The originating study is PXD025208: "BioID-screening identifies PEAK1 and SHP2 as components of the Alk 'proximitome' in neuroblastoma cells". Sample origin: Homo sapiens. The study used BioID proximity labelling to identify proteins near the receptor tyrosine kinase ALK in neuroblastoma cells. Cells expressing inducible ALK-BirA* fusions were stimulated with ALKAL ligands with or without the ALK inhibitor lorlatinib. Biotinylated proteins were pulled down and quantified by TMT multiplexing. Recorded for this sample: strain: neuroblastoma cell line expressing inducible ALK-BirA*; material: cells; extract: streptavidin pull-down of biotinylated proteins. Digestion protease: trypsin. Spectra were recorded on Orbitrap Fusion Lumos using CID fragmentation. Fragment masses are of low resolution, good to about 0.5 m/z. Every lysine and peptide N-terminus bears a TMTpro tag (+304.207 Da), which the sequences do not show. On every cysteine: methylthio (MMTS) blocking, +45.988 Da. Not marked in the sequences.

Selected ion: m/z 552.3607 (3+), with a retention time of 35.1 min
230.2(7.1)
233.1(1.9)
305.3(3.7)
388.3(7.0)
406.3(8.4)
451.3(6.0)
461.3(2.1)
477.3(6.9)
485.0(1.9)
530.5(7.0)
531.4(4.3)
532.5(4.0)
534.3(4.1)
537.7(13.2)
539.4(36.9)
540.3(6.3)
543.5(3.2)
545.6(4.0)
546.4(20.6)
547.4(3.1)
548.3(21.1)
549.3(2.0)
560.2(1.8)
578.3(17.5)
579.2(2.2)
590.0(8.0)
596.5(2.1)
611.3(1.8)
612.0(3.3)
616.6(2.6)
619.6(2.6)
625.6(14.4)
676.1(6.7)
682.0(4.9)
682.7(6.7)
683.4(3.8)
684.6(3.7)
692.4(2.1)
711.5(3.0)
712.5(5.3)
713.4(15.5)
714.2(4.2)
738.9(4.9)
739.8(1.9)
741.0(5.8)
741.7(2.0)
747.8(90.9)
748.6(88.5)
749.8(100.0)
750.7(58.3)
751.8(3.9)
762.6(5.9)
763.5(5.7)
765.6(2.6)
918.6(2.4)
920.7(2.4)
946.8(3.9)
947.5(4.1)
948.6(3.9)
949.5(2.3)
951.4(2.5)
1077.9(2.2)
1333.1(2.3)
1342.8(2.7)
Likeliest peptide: TATPKPK [very strong, 99%]
Modifications: only the fixed ones
Mass error: +0.2 ppm
Matched intensity: 21%
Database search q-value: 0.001
Species: Homo sapiens
Order not shown by the fragments: P4-K5
Labelled peaks:
451.3,y1
548.3,y2
1077.9,y4
539.4,y4^2
590.0,y5^2
625.6,y6^2
406.3,b1
477.3,b2
578.3,b3
546.4,parent-H2O^3
549.3,y2 isotope
579.2,b3 isotope